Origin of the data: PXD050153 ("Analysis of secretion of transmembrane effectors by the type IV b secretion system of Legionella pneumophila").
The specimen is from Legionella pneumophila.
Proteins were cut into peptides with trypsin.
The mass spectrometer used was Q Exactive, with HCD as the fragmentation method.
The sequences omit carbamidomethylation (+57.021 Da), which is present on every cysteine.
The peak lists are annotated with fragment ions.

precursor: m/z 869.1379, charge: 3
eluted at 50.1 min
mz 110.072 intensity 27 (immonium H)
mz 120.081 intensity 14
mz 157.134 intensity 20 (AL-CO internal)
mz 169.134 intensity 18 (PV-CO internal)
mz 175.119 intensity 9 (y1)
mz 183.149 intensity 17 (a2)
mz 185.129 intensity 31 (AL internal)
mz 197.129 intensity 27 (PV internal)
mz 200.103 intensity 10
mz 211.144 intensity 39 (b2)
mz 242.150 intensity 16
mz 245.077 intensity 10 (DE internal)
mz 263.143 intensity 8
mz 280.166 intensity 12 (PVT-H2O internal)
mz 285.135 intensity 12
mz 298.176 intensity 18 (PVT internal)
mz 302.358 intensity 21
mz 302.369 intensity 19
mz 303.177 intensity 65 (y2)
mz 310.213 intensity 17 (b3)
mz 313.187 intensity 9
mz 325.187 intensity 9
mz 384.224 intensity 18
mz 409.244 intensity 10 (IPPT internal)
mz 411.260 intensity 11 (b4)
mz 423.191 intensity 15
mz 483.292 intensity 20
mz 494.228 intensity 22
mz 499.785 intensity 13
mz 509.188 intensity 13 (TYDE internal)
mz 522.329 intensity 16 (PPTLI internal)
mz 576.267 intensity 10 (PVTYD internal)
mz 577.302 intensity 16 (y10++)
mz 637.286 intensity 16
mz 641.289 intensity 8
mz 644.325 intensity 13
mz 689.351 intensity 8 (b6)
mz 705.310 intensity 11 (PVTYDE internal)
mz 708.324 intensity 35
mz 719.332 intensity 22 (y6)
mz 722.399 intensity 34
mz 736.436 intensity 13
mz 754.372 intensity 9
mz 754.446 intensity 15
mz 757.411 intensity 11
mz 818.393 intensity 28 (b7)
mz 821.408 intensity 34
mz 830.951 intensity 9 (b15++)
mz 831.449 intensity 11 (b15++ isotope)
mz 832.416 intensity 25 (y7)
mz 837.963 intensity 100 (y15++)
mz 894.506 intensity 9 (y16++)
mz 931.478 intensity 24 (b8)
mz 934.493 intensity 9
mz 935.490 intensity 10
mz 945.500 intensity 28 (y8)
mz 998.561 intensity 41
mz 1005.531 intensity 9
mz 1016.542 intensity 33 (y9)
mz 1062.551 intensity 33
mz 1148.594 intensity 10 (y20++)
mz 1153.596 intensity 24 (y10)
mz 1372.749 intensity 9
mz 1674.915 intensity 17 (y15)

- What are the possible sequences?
  IPVTYDEIPPTLIHALIATEDQR
Assignment confidence: very strong, 99%
Could also be: nothing close

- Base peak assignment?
  For m/z 837.963, the assignment is y15++: the last 15 residues (PPTLIHALIATEDQR), charge 2+.